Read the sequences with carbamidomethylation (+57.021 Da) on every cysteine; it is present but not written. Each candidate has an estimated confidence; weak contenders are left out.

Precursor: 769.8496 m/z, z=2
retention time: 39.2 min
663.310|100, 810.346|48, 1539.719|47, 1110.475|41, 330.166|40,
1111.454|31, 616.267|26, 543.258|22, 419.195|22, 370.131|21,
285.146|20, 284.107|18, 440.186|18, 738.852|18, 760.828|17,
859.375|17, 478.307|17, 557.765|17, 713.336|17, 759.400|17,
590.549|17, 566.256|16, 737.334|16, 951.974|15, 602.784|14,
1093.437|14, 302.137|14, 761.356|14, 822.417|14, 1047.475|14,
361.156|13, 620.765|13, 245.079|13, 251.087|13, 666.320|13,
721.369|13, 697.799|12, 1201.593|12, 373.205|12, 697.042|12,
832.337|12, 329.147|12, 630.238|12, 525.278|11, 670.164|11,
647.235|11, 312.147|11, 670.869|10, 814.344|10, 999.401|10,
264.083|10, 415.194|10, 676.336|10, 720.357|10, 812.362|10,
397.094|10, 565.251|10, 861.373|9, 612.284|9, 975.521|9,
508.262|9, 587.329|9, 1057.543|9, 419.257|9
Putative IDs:
#1 IDTVNWM[Oxidation]PFEDR (confidence 0.99)
Formula: C68H99N17O22S; Precursor mass error: -1.6 ppm; Intensity explained: 24%; Bond coverage: 5 of 11; From protein: Oligopeptide ABC transporter, periplasmic oligopeptide-binding protein (BruAb2_0685, Q577U2); Species: Brucella abortus; Observed mass: 1537.685 Da; Stretches of unproven order: I1-T3, N5-W6, F9-R12
Matched peaks:
663.310|100 = y5, 810.346|48 = y6, 1539.719|47 = ?, 1110.475|41 = y8, 330.166|40 = b3,
1111.454|31 = ?, 616.267|26 = ?, 543.258|22 = ?, 419.195|22 = ?, 370.131|21 = ?,
285.146|20 = ?, 284.107|18 = ?, 440.186|18 = ?, 738.852|18 = ?, 760.828|17 = ?,
859.375|17 = ?, 478.307|17 = ?, 557.765|17 = ?, 713.336|17 = ?, 759.400|17 = ?,
590.549|17 = ?, 566.256|16 = y4, 737.334|16 = ?, 951.974|15 = ?, 602.784|14 = ?,
1093.437|14 = y8-NH3, 302.137|14 = ?, 761.356|14 = ?, 822.417|14 = ?, 1047.475|14 = ?,
361.156|13 = ?, 620.765|13 = ?, 245.079|13 = ?, 251.087|13 = ?, 666.320|13 = ?,
721.369|13 = ?, 697.799|12 = ?, 1201.593|12 = ?, 373.205|12 = ?, 697.042|12 = ?,
832.337|12 = ?, 329.147|12 = ?, 630.238|12 = ?, 525.278|11 = ?, 670.164|11 = ?,
647.235|11 = ?, 312.147|11 = ?, 670.869|10 = ?, 814.344|10 = ?, 999.401|10 = ?,
264.083|10 = ?, 415.194|10 = ?, 676.336|10 = ?, 720.357|10 = ?, 812.362|10 = ?,
397.094|10 = ?, 565.251|10 = ?, 861.373|9 = ?, 612.284|9 = ?, 975.521|9 = ?,
508.262|9 = ?, 587.329|9 = ?, 1057.543|9 = ?, 419.257|9 = ?

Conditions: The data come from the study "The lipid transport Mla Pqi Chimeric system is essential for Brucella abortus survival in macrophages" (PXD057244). The sample material stems from Brucella abortus. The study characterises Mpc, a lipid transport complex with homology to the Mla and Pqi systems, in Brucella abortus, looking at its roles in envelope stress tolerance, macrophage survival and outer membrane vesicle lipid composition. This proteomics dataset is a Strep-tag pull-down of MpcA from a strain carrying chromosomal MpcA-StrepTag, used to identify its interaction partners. Enzyme: trypsin. Instrument of acquisition: timsTOF Pro.